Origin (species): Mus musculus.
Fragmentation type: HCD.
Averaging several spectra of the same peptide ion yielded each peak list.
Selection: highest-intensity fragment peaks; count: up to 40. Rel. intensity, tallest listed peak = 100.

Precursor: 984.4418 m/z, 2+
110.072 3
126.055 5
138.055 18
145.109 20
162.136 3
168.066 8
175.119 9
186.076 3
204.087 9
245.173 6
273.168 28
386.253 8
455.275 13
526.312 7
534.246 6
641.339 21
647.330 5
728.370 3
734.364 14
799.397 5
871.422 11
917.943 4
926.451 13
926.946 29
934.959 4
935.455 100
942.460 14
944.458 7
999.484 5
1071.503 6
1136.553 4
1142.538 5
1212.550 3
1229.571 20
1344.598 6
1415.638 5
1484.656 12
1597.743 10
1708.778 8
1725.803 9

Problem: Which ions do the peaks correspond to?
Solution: prec-98^2+ 935.455, b1 273.168, b5-98 641.339, y11 1229.571, tag ion 145.109, y8 942.460, y6 734.364, b3-98 455.275, y14-98 1484.656, y7 871.422, y15-98 1597.743, y1 175.119, b2 386.253, b4-98 526.312, y4 534.246, a1 245.173, y12 1344.598, y9 1071.503, b9-98 999.484, y13 1415.638, y5 647.330, y10 1142.538, b10-98 1136.553, y11-17 1212.550, imm. H 110.072, b6-98 728.370

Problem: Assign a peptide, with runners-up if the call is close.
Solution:
1. (+144.10)-QLS(+79.97)ADSAEAHSLNMNR, probability 99%